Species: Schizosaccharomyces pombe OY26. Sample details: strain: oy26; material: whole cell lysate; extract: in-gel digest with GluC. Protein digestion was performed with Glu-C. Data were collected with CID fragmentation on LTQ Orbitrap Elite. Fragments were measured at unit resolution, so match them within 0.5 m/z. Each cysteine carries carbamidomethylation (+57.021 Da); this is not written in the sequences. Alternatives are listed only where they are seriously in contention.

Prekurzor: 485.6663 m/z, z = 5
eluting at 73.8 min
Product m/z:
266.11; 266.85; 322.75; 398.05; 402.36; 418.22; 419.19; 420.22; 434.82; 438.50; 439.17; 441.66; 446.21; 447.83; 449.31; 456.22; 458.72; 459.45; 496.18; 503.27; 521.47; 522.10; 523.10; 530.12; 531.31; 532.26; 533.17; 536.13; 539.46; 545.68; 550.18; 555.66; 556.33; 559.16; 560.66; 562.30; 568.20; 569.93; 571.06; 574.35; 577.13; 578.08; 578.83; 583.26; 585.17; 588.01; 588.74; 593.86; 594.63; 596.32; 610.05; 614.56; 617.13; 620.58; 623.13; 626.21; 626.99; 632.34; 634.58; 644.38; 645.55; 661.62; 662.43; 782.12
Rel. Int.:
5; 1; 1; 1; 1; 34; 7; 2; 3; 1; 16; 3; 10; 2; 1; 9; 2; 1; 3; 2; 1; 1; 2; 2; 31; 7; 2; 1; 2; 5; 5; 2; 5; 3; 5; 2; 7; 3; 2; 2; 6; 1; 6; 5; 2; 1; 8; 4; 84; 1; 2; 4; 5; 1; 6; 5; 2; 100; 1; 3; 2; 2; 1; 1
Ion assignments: 418.22 y4 | 419.19 y4+i | 531.31 y5 | 532.26 y5+i | 594.63 b16(3+) | 632.34 b17(3+)
Suggested sequence: N[Deamidated]GKVFDKNTKGKPFAFILGRGE [0.80]
Precursor neutral mass: 2423.295 Da